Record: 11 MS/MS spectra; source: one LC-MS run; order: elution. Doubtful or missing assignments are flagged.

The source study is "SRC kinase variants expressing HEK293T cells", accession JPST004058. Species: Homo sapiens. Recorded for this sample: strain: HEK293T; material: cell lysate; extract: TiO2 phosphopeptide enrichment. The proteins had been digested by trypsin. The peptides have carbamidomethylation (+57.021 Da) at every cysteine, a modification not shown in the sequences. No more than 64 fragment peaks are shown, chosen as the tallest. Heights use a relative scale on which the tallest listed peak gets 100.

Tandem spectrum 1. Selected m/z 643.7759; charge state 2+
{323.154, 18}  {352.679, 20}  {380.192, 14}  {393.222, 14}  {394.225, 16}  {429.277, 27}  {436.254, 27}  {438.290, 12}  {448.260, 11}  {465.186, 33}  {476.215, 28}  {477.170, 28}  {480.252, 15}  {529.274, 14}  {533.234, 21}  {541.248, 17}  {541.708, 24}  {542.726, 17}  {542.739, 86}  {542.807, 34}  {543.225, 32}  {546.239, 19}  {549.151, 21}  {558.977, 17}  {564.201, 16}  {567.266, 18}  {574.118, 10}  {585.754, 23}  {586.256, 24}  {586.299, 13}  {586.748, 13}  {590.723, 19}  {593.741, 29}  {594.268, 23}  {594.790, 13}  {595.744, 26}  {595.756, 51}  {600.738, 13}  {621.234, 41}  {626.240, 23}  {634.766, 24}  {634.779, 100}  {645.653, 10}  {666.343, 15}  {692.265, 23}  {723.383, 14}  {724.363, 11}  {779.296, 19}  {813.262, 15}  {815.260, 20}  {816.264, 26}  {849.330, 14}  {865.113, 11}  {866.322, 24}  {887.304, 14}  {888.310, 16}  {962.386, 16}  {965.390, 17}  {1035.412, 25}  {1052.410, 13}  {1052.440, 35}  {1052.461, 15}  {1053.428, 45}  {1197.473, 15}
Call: PHSVSSAGSSY[Phospho]K
How sure: almost certain, 99%
Calculated monoisotopic mass: 1285.5340 Da
Matched intensity: 18%
Bonds covered: 8 of 11
Organism: Homo sapiens
Observed mass: 1285.537 Da
Fragment matches:
477.170 → y(3)
564.201 → y(4)
594.790 → p-H3PO4^2
621.234 → y(5)
634.766 → p-H2O^2
692.265 → y(6)
779.296 → y(7)
866.322 → y(8)
965.390 → y(9)
1035.412 → y(10)-NH3
1052.440 → y(10)

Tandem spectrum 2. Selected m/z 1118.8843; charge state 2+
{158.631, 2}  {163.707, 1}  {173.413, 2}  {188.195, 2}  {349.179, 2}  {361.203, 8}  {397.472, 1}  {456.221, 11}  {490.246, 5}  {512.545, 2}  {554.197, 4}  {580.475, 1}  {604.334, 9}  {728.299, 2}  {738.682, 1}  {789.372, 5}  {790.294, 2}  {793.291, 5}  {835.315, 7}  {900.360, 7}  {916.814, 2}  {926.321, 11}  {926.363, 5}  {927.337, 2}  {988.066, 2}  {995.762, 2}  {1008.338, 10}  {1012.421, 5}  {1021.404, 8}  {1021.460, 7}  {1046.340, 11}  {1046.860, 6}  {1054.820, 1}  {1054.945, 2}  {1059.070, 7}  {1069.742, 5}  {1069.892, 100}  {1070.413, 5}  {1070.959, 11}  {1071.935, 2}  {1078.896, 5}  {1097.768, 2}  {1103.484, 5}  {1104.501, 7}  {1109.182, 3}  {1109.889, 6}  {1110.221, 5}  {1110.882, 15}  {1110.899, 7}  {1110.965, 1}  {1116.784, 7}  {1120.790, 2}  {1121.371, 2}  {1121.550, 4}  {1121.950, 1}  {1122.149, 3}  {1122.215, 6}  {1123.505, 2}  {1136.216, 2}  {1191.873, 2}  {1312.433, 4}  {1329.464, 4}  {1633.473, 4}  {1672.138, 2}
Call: S[Phospho]GKNSQEDS[Phospho]EDS[Phospho]EDKDVK
How sure: less likely, 20%
Alternatives: SGKNS[Phospho]QEDS[Phospho]EDS[Phospho]EDKDVK (less likely, 15%)
Observed mass: 2235.754 Da
Fragment matches, taking the likeliest candidate:
361.203 → y(3)
456.221 → b(5)-H3PO4
554.197 → b(5)
604.334 → y(5)
793.291 → b(7)-H2O
900.360 → y(7)
926.321 → b(8)
1069.892 → p-H3PO4^2
1109.889 → p-H2O^2

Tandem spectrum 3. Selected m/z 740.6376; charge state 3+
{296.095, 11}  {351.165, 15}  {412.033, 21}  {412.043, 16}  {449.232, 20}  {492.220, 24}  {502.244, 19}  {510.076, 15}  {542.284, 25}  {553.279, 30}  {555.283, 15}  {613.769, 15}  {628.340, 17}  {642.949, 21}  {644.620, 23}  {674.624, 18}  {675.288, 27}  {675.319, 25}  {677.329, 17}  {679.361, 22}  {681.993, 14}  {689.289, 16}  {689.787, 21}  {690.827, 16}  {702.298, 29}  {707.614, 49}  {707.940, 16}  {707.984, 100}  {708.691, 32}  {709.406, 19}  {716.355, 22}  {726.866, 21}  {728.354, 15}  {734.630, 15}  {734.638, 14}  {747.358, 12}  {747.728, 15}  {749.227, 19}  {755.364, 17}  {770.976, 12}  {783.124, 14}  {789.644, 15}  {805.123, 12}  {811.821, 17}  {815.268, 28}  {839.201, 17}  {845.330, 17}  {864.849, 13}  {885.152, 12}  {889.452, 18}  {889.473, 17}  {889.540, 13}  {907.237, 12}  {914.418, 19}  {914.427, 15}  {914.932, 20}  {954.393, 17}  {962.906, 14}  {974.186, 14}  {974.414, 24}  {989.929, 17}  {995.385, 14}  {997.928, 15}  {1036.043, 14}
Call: none found
Observed mass: 2218.891 Da

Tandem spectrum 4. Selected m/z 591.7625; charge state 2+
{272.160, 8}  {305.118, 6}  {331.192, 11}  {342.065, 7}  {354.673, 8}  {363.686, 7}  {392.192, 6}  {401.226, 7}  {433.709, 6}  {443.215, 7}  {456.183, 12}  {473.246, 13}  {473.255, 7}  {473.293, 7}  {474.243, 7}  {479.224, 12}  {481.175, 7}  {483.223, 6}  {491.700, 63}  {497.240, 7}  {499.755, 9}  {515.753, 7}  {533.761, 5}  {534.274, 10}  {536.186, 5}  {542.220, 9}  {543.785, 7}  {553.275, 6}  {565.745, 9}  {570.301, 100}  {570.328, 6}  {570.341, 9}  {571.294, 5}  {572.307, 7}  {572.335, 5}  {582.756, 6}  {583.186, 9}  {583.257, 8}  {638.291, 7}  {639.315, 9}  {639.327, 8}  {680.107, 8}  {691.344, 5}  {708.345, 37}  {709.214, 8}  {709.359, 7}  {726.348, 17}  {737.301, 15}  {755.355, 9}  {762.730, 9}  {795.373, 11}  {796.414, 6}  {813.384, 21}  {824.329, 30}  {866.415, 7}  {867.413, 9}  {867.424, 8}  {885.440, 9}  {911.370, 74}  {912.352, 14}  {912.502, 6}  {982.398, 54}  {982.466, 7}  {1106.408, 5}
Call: SLASSS[Phospho]PPGSGR
How sure: almost certain, 99%
Calculated monoisotopic mass: 1181.5078 Da
Matched intensity: 53%
Bonds covered: 6 of 11
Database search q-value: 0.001
Organism: Homo sapiens
Observed mass: 1181.510 Da
Fragment matches:
272.160 → b(3)
456.183 → y(9)^2
473.246 → y(5)
491.700 → y(10)^2
553.275 → y(6)-NH3
570.301 → y(6)
582.756 → p-H2O^2
583.257 → p-H2O^2 isotope
639.315 → y(7)-H3PO4
709.359 → b(8)-H3PO4
726.348 → y(8)-H3PO4
737.301 → y(7)
813.384 → y(9)-H3PO4
824.329 → y(8)
911.370 → y(9)
982.398 → y(10)

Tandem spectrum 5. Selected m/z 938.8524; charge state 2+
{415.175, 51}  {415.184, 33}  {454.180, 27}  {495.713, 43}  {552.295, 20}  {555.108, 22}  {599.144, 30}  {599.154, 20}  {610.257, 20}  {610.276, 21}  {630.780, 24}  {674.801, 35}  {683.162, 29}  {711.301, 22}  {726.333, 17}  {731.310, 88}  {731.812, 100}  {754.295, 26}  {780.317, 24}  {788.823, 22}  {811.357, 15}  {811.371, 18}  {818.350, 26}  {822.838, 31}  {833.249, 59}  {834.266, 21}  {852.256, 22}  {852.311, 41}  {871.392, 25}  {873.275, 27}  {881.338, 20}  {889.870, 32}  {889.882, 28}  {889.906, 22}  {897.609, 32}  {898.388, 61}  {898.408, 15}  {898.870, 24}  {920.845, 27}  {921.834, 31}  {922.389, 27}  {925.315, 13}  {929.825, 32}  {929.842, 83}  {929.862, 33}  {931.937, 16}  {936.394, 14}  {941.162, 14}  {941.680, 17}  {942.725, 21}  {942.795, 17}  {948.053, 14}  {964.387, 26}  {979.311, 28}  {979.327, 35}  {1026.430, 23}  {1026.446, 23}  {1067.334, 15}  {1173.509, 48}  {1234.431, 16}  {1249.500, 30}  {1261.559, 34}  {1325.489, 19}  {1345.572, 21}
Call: Y[Phospho]GDGGSSFQSTTGHCVH
How sure: more likely than not, 65%
Alternatives: YGDGGS[Phospho]SFQSTTGHCVH (less likely, 25%)
Organism: Homo sapiens
Observed mass: 1875.690 Da
Fragment matches, taking the likeliest candidate:
415.175 → y(3)
599.154 → b(6)-H2O
630.780 → y(11)^2
731.310 → y(14)^2
731.812 → y(14)^2 isotope
780.317 → y(15)-NH3^2
788.823 → y(15)^2
811.357 → y(7)
833.249 → b(8)-H2O
852.311 → b(16)-H2O^2
889.870 → p-H3PO4^2
898.388 → y(8)
929.842 → p-H2O^2
979.327 → b(9)
1026.446 → y(9)
1173.509 → y(10)
1325.489 → b(13)

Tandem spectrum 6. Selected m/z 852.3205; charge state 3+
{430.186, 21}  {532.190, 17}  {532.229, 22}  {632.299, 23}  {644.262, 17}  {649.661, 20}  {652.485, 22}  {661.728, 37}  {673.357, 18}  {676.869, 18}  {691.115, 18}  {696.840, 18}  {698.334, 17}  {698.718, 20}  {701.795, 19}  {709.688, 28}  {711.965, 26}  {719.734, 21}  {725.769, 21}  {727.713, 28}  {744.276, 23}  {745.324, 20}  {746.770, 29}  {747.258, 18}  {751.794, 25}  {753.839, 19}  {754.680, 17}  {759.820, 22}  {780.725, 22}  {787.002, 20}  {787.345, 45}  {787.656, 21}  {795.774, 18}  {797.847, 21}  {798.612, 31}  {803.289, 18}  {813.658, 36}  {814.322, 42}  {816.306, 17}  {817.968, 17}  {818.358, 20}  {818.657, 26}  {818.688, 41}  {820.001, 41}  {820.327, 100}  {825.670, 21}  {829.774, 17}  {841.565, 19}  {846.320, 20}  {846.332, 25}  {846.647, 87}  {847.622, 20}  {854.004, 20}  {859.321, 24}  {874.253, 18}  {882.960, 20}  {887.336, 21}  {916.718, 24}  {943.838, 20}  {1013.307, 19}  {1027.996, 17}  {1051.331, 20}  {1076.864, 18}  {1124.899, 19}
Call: not identified
Observed mass: 2553.940 Da

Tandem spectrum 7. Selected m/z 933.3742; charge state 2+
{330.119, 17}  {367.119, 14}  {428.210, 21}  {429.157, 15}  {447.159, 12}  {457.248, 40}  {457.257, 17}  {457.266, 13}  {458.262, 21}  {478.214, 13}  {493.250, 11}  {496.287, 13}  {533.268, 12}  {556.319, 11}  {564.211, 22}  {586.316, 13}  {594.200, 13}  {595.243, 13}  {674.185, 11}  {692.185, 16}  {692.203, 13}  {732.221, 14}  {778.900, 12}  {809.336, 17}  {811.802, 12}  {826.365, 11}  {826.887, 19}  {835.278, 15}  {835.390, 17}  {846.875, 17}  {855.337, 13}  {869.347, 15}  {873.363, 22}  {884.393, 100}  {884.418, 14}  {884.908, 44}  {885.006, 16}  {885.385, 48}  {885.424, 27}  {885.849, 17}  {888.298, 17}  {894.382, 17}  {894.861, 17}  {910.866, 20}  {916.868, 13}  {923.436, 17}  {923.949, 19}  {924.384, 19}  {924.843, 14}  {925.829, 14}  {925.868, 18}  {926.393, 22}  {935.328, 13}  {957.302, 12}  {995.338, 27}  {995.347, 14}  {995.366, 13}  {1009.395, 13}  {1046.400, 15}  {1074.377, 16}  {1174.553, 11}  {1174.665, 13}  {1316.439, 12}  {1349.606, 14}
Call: RNS[Phospho]SS[Phospho]PVS[Phospho]PASVPGQR
How sure: less likely, 20%
Alternatives: RNSS[Phospho]S[Phospho]PVS[Phospho]PASVPGQR (less likely, 20%); RNS[Phospho]SS[Phospho]PVSPAS[Phospho]VPGQR (less likely, 10%); RNSS[Phospho]S[Phospho]PVSPAS[Phospho]VPGQR (less likely, 10%)
Observed mass: 1864.734 Da
Fragment matches, taking the likeliest candidate:
457.248 → y(4)
556.319 → y(5)
594.200 → b(5)-H3PO4
692.185 → b(5)
855.337 → y(15)^2
884.393 → p-H3PO4^2
888.298 → b(7)
924.843 → p-NH3^2
1174.553 → y(11)

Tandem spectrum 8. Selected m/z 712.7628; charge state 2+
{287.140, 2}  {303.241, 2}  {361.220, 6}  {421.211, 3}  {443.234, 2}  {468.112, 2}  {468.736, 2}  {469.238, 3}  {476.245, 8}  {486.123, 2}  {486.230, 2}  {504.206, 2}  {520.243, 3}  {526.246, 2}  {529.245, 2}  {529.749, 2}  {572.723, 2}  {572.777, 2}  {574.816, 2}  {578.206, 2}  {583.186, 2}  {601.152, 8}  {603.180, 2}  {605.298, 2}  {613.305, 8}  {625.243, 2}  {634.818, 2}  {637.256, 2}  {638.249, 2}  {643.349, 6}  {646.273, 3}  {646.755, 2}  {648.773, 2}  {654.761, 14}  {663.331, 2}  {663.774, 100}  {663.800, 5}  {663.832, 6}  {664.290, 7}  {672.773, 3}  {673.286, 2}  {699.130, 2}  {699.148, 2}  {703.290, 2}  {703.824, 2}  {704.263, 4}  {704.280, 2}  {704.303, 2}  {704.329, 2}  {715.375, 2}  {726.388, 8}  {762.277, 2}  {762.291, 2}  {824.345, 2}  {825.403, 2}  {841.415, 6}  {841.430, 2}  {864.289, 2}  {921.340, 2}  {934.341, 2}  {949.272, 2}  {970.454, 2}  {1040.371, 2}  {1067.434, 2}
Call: no confident match
Observed mass: 1423.511 Da

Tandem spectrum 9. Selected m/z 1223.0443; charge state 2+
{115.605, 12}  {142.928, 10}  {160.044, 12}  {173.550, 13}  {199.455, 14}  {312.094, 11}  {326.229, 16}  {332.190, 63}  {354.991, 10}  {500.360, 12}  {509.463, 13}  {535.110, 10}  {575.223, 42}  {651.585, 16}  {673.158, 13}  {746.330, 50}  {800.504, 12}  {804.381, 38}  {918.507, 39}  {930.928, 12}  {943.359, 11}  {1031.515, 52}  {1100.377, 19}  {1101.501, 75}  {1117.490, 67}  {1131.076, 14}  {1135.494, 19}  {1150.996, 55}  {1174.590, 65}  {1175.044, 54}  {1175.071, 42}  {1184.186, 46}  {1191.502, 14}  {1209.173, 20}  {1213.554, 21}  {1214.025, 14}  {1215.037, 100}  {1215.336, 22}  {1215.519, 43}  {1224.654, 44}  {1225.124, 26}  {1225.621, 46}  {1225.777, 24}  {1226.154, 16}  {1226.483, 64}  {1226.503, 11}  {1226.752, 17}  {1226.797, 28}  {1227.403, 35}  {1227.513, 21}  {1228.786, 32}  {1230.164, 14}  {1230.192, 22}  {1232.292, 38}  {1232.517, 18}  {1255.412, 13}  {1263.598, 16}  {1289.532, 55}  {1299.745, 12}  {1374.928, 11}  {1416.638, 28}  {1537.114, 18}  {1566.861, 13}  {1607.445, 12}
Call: NSSYVHGGLDSN[Deamidated]GKPADAVY[Phospho]GQK
How sure: about even, 40%
Alternatives: N[Deamidated]SSYVHGGLDSNGKPADAVY[Phospho]GQK (less likely, 10%)
Observed mass: 2444.074 Da
Fragment matches, taking the likeliest candidate:
332.190 → y(3)
575.223 → y(4)
1117.490 → b(11)
1213.554 → y(11)
1214.025 → p-H2O^2
1232.517 → b(12)
1289.532 → b(13)

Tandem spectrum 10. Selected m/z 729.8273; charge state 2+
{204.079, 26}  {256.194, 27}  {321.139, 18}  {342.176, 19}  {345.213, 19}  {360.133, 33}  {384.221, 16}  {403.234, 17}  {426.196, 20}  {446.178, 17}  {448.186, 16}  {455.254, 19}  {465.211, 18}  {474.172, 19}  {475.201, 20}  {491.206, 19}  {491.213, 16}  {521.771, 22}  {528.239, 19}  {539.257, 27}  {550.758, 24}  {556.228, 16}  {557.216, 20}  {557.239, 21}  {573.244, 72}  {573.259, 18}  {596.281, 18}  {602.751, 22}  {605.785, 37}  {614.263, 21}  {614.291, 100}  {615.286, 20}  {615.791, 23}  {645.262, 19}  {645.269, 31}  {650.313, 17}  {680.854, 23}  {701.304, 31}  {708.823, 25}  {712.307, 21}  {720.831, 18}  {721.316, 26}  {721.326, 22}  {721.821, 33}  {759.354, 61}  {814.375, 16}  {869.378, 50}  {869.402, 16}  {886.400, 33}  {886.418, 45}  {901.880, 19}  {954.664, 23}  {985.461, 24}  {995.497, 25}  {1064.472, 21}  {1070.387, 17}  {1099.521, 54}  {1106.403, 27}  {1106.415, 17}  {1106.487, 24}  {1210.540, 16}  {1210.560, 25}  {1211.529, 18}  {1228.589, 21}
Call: CAQNVQLY[Phospho]GTPK
How sure: almost certain, 98%
Calculated monoisotopic mass: 1457.6374 Da
Matched intensity: 44%
Bonds covered: 7 of 11
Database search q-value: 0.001
Organism: Homo sapiens
Observed mass: 1457.640 Da
Fragment matches:
204.079 → a(2)
342.176 → internal QNV
345.213 → y(3)
360.133 → b(3)
384.221 → y(4)-H2O
446.178 → a(4)
474.172 → b(4)
556.228 → b(5)-NH3
573.244 → b(5)
605.785 → y(10)-NH3^2
614.291 → y(10)^2
645.262 → y(5)
701.304 → b(6)
720.831 → p-H2O^2
721.316 → p-NH3^2
721.326 → p-H2O^2 isotope
721.821 → p-NH3^2 isotope
814.375 → b(7)
869.378 → y(7)-NH3
886.400 → y(7)
985.461 → y(8)
1099.521 → y(9)
1210.560 → y(10)-NH3

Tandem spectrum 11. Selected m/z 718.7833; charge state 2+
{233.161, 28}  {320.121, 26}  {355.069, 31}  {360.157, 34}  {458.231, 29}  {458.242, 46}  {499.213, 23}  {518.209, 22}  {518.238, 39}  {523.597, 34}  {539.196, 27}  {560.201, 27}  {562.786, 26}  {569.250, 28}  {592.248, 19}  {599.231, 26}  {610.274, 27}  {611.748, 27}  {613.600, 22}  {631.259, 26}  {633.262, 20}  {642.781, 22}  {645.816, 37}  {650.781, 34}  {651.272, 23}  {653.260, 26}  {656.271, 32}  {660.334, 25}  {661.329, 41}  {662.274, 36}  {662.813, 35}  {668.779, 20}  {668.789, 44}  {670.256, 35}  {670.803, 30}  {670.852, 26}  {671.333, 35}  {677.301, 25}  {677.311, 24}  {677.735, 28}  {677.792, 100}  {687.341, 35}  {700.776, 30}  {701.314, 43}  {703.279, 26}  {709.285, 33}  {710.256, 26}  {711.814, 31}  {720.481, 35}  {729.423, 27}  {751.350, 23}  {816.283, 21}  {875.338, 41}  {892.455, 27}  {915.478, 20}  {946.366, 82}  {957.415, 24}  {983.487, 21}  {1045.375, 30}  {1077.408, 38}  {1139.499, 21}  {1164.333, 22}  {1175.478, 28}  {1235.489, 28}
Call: MVEMADGY[Phospho]AVDR
How sure: more likely than not, 70%
Observed mass: 1435.552 Da
Fragment matches:
360.157 → b(3)
539.196 → y(9)^2
653.260 → y(11)^2
703.279 → y(5)
710.256 → p-NH3^2
875.338 → y(7)
946.366 → y(8)
1077.408 → y(9)